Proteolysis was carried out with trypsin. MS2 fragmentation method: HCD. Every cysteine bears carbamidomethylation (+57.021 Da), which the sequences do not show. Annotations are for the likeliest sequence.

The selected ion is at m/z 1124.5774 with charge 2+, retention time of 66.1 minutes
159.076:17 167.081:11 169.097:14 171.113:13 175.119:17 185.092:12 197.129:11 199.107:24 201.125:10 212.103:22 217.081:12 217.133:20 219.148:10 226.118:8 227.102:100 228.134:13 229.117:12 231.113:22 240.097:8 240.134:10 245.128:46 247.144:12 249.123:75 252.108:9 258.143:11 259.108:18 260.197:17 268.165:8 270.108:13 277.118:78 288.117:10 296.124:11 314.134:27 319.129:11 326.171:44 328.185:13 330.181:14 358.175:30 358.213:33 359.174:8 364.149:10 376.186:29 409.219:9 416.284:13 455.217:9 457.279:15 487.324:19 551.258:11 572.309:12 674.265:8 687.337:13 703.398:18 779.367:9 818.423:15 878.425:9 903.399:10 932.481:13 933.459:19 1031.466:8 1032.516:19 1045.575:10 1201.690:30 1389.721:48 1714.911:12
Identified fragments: y2 (260.197); y4 (416.284); y5 (487.324); y7 (703.398); y8 (818.423); y9 (933.459); y10 (1032.516); y13 (1389.721); b2 (277.118); b3 (376.186); b2-H2O (259.108); b3-H2O (358.175); a2 (249.123); int. AGV (228.134); int. VAS-H2O (240.134); int. VAS (258.143); int. SEA-H2O (270.108); int. SEA (288.117); int. SPE-H2O (296.124); int. SPE (314.134); int. PEV (326.171); int. IVD (328.185); int. PFI (358.213); int. VPFI (457.279); int. PFIVD (572.309); int. PFIVDD (687.337)
Suggested sequence: EFVASPEVPFIVDDSEAGVLK
ID confidence: confident, 99%
Formula: C103H158N22O34
Matched intensity: 51%
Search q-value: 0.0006
Residues the ladder does not order: E1-F2, A4-V8, P9-I11, S15-E16, G18-V19, L20-K21